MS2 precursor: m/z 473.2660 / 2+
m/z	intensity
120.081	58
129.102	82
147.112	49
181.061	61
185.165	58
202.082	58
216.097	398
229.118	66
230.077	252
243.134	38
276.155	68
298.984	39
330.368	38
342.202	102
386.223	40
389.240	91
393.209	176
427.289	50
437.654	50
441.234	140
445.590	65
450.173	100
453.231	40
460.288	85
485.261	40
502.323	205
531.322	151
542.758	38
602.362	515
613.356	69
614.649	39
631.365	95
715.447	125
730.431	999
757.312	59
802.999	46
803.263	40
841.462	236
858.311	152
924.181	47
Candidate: SQVELLEK [99%]
Modified residues: none
Formula: C41H72N10O15
Mass error: -0.4 ppm
Explained intensity: 50%
Bond coverage: 6 of 7
Observed mass: 944.517 Da
Residues whose order the peaks leave open: S1-Q2
Peak identities: y1-18 (129.102), y1 (147.112), b2 (216.097), internal VE (229.118), internal EL (243.134), y2 (276.155), internal VEL (342.202), y3 (389.240), internal ELLE (485.261), y4 (502.323), y5-18 (613.356), y5 (631.365), y6 (730.431), y7-17 (841.462)

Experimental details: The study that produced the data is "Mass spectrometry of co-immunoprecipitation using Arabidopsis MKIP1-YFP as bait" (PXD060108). Source organism: Arabidopsis thaliana. The sample: strain: Col-0; extract: anti-YFP co-immunoprecipitate. Peptides were generated by digestion with trypsin. Acquisition was done on Q Exactive. The peak lists were processed by MaxQuant, which moves fragments of known charge to their 1+ m/z.